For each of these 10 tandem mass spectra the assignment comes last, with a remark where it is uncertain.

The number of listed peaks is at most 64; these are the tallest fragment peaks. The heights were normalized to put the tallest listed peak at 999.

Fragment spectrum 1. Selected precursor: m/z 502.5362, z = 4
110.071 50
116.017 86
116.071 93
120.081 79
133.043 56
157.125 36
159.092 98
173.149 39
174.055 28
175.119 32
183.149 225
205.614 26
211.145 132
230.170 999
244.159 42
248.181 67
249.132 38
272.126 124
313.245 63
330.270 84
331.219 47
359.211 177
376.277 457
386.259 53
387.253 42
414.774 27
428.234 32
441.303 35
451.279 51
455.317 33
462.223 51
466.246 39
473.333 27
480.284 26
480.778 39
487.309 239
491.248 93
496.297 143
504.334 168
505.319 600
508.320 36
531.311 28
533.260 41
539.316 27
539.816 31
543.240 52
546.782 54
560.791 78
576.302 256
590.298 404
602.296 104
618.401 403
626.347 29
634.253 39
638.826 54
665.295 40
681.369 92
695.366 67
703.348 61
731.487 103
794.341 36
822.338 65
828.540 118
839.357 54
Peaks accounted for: 376.277 -> y1 +K[TMT6plex], 505.319 -> y2 +E, 618.401 -> y3 +L, 731.487 -> y4 +L, 828.540 -> y5 +P, 414.774 -> y5(2+), 359.211 -> b1 +[TMT6plex]-E, 533.260 -> b2 +C[Propionamide], 822.338 -> b4 +C[Carbamidomethyl]E, 590.298 -> b5(2+) +K[TMT6plex], 638.826 -> b6(2+) +P, 695.366 -> b7(2+) +L, 487.309 -> y2-H2O, 244.159 -> y2-H2O(2+), 331.219 -> a1, 665.295 -> a3, 794.341 -> a4, 183.149 -> internal PL-CO, 211.145 -> internal PL, 455.317 -> internal K[TMT6plex]P, 133.043 -> immonium C(cam), 230.170 -> tag ion
Possible sequences:
* [TMT6plex]-EC[Propionamide]C[Carbamidomethyl]EK[TMT6plex]PLLEK[TMT6plex] (75%)

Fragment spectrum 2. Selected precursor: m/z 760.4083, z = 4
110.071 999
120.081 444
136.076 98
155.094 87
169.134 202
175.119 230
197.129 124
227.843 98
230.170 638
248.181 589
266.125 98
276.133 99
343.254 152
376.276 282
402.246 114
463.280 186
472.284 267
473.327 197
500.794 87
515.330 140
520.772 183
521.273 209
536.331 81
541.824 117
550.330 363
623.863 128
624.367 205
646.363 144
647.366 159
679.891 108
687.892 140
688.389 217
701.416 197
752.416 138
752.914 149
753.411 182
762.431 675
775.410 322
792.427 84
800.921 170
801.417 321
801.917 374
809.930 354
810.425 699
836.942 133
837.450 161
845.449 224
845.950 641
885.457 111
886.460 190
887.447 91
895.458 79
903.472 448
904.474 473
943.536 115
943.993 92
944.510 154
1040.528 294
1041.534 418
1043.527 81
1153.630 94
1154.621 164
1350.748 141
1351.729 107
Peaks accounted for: 175.119 -> y1 +R, 402.246 -> y4 +GGL, 515.330 -> y5 +I, 646.363 -> y6 +M, 775.410 -> y7 +E, 903.472 -> y8 +Q, 1040.528 -> y9 +H, 520.772 -> y9(2+), 472.284 -> b4(2+), 500.794 -> b5(2+) +G, 550.330 -> b6(2+) +V, 623.863 -> b7(2+) +F, 687.892 -> b8(2+) +Q, 752.416 -> b9(2+) +E, 809.930 -> b10(2+) +D, 845.449 -> b11(2+) +A, 885.457 -> y8-H2O, 463.280 -> b4-H2O(2+), 800.921 -> b10-H2O(2+), 801.417 -> b10-NH3(2+), 836.942 -> b11-NH3(2+), 169.134 -> internal PV-CO, 197.129 -> internal PV, 266.125 -> internal HQ, 276.133 -> internal FQ, 110.071 -> immonium H, 120.081 -> immonium F, 230.170 -> tag ion, 521.273 -> y9(2+) isotope, 688.389 -> b8(2+) isotope, 752.914 -> b9(2+) isotope, 753.411 -> b9(2+) 2nd isotope, 801.917 -> b10-NH3(2+) isotope, 837.450 -> b11-NH3(2+) isotope, 904.474 -> y8 isotope
Possible sequences:
* [TMT6plex]-QK[TMT6plex]P[Oxidation]DGVFQEDAPVIHQEMIGGLR (70%)

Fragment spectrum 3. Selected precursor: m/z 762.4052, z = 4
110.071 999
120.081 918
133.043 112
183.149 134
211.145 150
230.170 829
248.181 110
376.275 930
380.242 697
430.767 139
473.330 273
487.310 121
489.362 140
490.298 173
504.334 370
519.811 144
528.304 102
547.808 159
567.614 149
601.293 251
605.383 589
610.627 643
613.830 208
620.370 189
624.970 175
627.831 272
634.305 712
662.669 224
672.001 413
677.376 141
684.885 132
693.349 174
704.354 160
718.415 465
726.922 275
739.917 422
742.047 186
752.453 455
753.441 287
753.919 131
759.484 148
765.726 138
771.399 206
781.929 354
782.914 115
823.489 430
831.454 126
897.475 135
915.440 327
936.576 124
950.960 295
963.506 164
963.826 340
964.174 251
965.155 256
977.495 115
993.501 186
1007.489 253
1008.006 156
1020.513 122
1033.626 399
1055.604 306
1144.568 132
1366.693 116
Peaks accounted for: 376.275 -> y1 +K[TMT6plex], 504.334 -> y2 +Q, 605.383 -> y3 +T, 752.453 -> y4 +F, 823.489 -> y5 +A, 936.576 -> y6 +L, 1033.626 -> y7 +P, 684.885 -> y10(2+) +E[Cation:Na]AL, 781.929 -> y12(2+) +GH, 831.454 -> y13(2+) +V, 1020.513 -> y16(2+) +SC[Carbamidomethyl]M, 1144.568 -> y18(2+) +TF, 759.484 -> b3 +[TMT6plex]-K[TMT6plex]GD, 380.242 -> b3(2+), 430.767 -> b4(2+) +T, 547.808 -> b6(2+) +FS, 627.831 -> b7(2+) +C[Carbamidomethyl], 693.349 -> b8(2+) +M, 771.399 -> b10(2+) +VG, 915.440 -> b12(2+) +HE[Cation:Na], 610.627 -> b12(3+), 950.960 -> b13(2+) +A, 634.305 -> b13(3+), 1007.489 -> b14(2+) +L, 672.001 -> b14(3+), 704.354 -> b15(3+) +P, 742.047 -> b16(3+) +L, 765.726 -> b17(3+) +A, 487.310 -> y2-NH3, 183.149 -> internal LP-CO, 211.145 -> internal LP, 110.071 -> immonium H, 120.081 -> immonium F, 133.043 -> immonium C(cam), 230.170 -> tag ion
Possible sequences:
* [TMT6plex]-K[TMT6plex]GDTFSC[Carbamidomethyl]MVGHEALPLAFTQK[TMT6plex] with a sodium ion in place of a proton (+21.982 Da) (unlocalised) (90%)

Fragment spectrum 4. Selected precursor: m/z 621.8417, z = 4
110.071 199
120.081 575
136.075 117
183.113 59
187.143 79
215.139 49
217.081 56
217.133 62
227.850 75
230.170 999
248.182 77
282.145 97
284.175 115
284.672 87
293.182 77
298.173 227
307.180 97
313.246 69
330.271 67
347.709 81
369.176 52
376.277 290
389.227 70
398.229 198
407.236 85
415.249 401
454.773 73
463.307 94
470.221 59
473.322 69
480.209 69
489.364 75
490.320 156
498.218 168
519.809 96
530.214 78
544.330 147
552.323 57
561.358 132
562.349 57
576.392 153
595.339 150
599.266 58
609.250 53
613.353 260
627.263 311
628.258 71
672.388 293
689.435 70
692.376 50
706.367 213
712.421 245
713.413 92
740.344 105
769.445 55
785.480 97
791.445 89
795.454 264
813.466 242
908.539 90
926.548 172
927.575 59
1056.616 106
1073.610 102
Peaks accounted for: 376.277 -> y1 +K[TMT6plex], 490.320 -> y2 +N, 561.358 -> y3 +A, 672.388 -> y4 +Q[Ammonia-loss], 785.480 -> y5 +L, 706.367 -> y11(2+), 415.249 -> b2 +[TMT6plex]-AN, 613.353 -> b4 +PT, 712.421 -> b5 +V, 813.466 -> b6 +T, 926.548 -> b7 +L, 1073.610 -> b8 +F, 544.330 -> y3-NH3, 398.229 -> b2-NH3, 595.339 -> b4-H2O, 795.454 -> b6-H2O, 908.539 -> b7-H2O, 187.143 -> internal TL-CO, 215.139 -> internal TL, 217.081 -> internal SE, 282.145 -> internal PPS, 369.176 -> internal PPSS, 498.218 -> internal PPSSE, 530.214 -> internal PSSEE, 627.263 -> internal PPSSEE, 120.081 -> immonium F, 230.170 -> tag ion
Possible sequences:
* [TMT6plex]-ANPTVTLFPPSSEELQ[Ammonia-loss]ANK[TMT6plex] (70%)

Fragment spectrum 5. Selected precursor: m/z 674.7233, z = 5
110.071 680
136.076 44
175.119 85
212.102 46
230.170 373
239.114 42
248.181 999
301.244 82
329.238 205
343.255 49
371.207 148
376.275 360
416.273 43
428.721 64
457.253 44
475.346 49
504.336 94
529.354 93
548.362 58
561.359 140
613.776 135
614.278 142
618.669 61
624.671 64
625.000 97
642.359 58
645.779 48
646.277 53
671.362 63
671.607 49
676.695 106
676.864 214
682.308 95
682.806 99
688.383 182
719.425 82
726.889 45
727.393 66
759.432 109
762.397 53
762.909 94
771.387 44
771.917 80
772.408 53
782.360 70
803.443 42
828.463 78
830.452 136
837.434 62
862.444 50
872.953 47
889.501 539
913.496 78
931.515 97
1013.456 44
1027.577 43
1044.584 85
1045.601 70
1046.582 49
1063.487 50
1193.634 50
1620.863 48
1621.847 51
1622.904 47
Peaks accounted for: 376.275 -> y1 +K[TMT6plex], 504.336 -> y2 +Q, 561.359 -> y3 +G, 719.425 -> y5 +GT, 428.721 -> y6(2+) +D[Cation:Na], 645.779 -> y10(2+), 329.238 -> b1 +[TMT6plex]-V, 688.383 -> b4 +PFD, 759.432 -> b5 +A, 830.452 -> b6 +A, 931.515 -> b7 +T, 1044.584 -> b8 +L, 613.776 -> y10-CH4SO(2+), 913.496 -> b7-H2O, 726.889 -> b12-H2O(2+), 762.397 -> b13-H2O(2+), 301.244 -> a1, 110.071 -> immonium H, 230.170 -> tag ion, 614.278 -> y10-CH4SO(2+) isotope, 646.277 -> y10(2+) isotope, 727.393 -> b12-H2O(2+) isotope
Possible sequences:
* [TMT6plex]-VPFDAATLHTSTAMAAQHGM[Oxidation]DDDGTGQK[TMT6plex] and a sodium ion in place of a proton (+21.982 Da), position not fixed by the fragments (25%)
* [TMT6plex]-VPFDAATLHTSTAM[Oxidation]AAQHGMDDDGTGQK[TMT6plex] plus a sodium ion in place of a proton (+21.982 Da), site not determined (10%)

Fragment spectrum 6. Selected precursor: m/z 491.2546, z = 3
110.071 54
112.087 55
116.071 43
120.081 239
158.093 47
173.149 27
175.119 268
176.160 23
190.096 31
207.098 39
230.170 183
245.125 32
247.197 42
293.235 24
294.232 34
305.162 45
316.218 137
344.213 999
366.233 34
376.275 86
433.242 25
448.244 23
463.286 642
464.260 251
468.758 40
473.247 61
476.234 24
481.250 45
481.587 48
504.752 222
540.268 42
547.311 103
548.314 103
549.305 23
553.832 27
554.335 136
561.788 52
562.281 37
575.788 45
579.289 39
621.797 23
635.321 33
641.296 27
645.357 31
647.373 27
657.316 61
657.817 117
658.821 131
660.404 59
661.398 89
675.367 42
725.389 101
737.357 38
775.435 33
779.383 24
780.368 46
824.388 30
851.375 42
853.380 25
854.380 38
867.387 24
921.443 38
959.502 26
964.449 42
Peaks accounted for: 175.119 -> y1 +R, 464.260 -> y4 +AAF, 344.213 -> b1 +[TMT6plex]-N, 675.367 -> b4 +FPS, 158.093 -> y1-NH3, 305.162 -> y2-NH3, 779.383 -> y7-H2O, 780.368 -> y7-NH3, 867.387 -> y8-NH3, 964.449 -> y9-NH3, 316.218 -> a1, 463.286 -> a2, 647.373 -> a4, 112.087 -> immonium R-NH3, 120.081 -> immonium F, 230.170 -> tag ion
Possible sequences:
* [TMT6plex]-NFPSPVDAAFR, carrying a sodium ion in place of a proton (+21.982 Da) at an undetermined site (40%)

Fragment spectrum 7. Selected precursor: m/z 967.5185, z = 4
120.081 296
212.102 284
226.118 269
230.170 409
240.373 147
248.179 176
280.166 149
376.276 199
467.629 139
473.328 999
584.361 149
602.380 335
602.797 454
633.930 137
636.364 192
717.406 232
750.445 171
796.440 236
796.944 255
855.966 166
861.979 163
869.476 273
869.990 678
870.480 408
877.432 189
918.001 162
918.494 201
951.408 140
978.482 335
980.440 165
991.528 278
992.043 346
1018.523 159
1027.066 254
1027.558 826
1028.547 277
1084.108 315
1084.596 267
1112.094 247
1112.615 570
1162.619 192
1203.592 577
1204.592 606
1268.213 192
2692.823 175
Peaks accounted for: none made
Possible sequences: not identified

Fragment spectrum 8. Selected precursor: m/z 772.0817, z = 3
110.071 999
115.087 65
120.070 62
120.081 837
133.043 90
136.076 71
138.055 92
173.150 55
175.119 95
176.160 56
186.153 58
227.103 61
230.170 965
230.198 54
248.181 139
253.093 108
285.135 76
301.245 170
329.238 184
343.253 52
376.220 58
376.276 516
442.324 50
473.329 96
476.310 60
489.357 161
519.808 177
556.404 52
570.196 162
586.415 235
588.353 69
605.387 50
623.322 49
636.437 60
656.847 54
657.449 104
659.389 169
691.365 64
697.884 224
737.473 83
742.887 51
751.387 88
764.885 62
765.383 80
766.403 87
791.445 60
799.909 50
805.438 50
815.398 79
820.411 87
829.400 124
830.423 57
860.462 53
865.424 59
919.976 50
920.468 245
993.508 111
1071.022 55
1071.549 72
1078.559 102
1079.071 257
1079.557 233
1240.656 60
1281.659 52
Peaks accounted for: 376.276 -> y1 +K[TMT6plex], 489.357 -> y2 +L, 586.415 -> y3 +P, 657.449 -> y4 +A, 697.884 -> y11(2+), 919.976 -> y16(2+), 993.508 -> y17(2+) +F, 329.238 -> b1 +[TMT6plex]-V, 476.310 -> b2 +F, 805.438 -> b6, 920.468 -> b7 +D, 301.245 -> a1, 766.403 -> prec-NH3(3+), 120.081 -> immonium F, 230.170 -> tag ion
Possible sequences:
* [TMT6plex]-VFSNGADLSGVTEEAPLK[TMT6plex], carrying a sodium ion in place of a proton (+21.982 Da) at an undetermined site (40%)

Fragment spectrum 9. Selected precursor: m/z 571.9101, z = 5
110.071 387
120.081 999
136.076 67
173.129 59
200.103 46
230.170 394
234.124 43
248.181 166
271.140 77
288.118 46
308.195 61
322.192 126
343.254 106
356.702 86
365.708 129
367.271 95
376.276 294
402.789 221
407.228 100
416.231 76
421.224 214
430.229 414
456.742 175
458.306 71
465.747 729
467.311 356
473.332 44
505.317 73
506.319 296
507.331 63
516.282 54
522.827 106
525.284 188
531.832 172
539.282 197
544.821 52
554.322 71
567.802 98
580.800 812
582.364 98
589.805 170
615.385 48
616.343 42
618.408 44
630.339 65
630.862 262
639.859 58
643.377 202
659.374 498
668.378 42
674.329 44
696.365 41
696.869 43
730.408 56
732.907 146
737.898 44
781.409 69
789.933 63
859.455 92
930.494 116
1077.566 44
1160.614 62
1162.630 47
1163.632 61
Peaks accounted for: none made
Possible sequences: unidentified

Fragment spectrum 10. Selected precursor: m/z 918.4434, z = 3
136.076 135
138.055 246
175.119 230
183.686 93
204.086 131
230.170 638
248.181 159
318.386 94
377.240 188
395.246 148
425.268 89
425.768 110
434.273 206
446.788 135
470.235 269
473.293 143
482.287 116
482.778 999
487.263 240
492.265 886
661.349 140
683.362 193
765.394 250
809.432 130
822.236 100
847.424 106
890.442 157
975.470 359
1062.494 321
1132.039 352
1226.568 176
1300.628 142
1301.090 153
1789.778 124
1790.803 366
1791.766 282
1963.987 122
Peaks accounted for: 175.119 -> y1 +R, 487.263 -> y4 +PQS, 975.470 -> y8, 1062.494 -> y9 +S, 1789.778 -> y15, 377.240 -> b1 +[TMT6plex]-F, 492.265 -> b2 +N[Deamidated], 425.268 -> b3(2+) +K[TMT6plex], 482.778 -> b4(2+) +N[Deamidated], 683.362 -> b8(2+), 470.235 -> y4-NH3, 473.293 -> internal N[Deamidated]K[TMT6plex], 136.076 -> immonium Y, 230.170 -> tag ion
Possible sequences:
* [TMT6plex]-FN[Deamidated]K[TMT6plex]N[Deamidated]NEGTYYSPNYNPQSR (95%)
Modifications: a TMT 6/10/11-plex tag on the N-terminus, deamidation on N2, a TMT 6/10/11-plex tag on K3 and deamidation on N4
Molecular formula: C116[13C]8H179N29[15N]2O40
Bond coverage: 9 of 18
Residues whose order the peaks leave open: N5-T8, P12-N15, P16-S18

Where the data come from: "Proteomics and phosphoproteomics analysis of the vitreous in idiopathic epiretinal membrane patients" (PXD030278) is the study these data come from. Sampled organism(s): Homo sapiens. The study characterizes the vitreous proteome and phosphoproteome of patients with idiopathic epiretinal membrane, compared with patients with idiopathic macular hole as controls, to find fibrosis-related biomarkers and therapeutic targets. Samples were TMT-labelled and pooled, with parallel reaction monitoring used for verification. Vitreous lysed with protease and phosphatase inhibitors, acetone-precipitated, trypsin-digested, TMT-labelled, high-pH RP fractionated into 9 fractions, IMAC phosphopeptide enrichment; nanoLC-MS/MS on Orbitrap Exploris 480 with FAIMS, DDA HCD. The sample was digested using trypsin. Fragmentation by HCD; spectra measured on Orbitrap Exploris 480.